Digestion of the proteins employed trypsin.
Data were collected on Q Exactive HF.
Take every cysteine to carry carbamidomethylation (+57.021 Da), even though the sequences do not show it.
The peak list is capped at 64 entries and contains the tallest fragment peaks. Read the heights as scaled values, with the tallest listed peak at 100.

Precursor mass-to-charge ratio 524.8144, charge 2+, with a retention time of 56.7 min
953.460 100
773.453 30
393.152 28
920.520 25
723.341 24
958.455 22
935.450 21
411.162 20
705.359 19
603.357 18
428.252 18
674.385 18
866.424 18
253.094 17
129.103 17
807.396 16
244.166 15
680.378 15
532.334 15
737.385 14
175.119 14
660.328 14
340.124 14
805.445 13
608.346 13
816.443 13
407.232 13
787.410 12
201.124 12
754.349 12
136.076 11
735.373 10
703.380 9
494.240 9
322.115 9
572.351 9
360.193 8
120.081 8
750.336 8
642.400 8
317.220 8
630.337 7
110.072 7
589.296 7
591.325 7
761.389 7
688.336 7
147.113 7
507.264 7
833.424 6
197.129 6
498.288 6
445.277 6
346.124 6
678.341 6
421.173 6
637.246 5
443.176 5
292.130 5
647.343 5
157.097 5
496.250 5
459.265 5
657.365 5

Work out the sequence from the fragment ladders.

The 2+ precursor at m/z 524.8144 corresponds to a neutral mass of 1047.614 Da.

Reading from the C-terminal end, the y series starts at water plus a proton (19.018):
y1 147.113: +128.095 = K
y2 244.166: +97.053 = P
y3 407.232: +163.066 = Y
y5 603.357: +196.125 = possibly P + V
y6 674.385: +71.028 = A
y7 773.453: +99.068 = V
y8 920.520: +147.067 = F
Spacing between the final y ion and MH+: 128.10 = K

With a proton (1.007) as the starting point, the b ladder from the N-terminus reads:
b? 642.400: +641.393 = a gap, left open
b? 805.445: +163.045 = Y
From the end of the b ladder to the whole peptide (MH+, less water): 225.17 = possibly K + P

The steps fix KFVA<196.125>YPK, where a mass stands for residues that they leave open.

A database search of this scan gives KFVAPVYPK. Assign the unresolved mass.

PV accounts for the 196.125 gap (calc. 196.121).
Peptide mass: 1047.612 Da (calculated).

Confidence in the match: almost certain
Identified fragments: 773.453 (y_7); 920.520 (y_8); 603.357 (y_5); 674.385 (y_6); 129.103 (y_1-H2O); 244.166 (y_2); 805.445 (b_7); 407.232 (y_3); 136.076 (imm. Y); 360.193 (int(PVY)); 120.081 (imm. F); 642.400 (b_6); 147.113 (y_1); 657.365 (y_6-NH3)